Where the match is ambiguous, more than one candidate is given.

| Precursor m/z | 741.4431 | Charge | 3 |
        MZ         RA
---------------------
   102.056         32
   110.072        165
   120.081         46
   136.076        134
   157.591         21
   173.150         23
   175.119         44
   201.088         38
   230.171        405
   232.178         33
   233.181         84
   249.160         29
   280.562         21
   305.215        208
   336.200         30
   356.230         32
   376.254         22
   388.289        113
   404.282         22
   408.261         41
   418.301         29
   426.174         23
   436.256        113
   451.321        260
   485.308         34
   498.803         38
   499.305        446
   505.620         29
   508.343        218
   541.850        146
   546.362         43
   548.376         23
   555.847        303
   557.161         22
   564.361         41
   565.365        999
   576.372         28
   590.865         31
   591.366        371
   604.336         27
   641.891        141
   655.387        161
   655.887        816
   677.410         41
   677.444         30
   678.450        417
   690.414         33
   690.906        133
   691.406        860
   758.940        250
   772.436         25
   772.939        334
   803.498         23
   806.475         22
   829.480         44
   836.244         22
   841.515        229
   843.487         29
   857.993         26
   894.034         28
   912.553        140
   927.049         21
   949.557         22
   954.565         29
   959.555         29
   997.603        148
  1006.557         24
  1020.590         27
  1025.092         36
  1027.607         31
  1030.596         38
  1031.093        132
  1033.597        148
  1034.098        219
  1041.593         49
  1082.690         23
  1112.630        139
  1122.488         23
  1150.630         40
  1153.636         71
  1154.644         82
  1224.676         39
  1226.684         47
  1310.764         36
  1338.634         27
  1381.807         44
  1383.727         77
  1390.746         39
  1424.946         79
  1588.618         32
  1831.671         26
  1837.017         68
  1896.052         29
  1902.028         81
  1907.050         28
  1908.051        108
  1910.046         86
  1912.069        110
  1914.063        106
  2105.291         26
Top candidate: (+304.21)-MK(+304.21)EIAEAYLGGK(+304.21)
Posterior probability: 99%
Elemental formula: C82[13C]21H171N17[15N]6O27S
Theoretical neutral mass: 2221.2962 Da
Mass error: +5.1 ppm
Bonds covered: 10 of 11
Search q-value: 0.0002
Neutral mass: 2221.307 Da
Identified fragments: y3+ 565.365; b7++ 691.406; b6++ 655.887; b3++ 499.305; y4+ 678.450; b5++ 591.366; b8++ 772.939; b4++ 555.847; y1+ 451.321; y5+ 841.515; y2+ 508.343; cleaved tag 305.215; b3+ 997.603; y6+ 912.553; y8+ 1112.630; Imm-Y 136.076; b1+ 436.256; y7+ 1041.593; b7+ 1381.807; b9++ 829.480; a1+ 408.261; internal-AE 201.088; b6+ 1310.764; Imm-E 102.056; y11++ 894.034; b10++ 857.993

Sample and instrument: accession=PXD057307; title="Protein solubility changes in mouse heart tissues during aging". The material is from Mus musculus. Tissue fractions run on short SDS gels, in-gel trypsin digestion, 18-plex TMT labeling, pooled, basic pH reverse phase fractionation, nano C18 90 min gradient, Q Exactive HF data-dependent acquisition with HCD. The sample: material: heart tissue; fraction: 40. The enzyme used for digestion was trypsin. Instrument and fragmentation method: Q Exactive HF, HCD.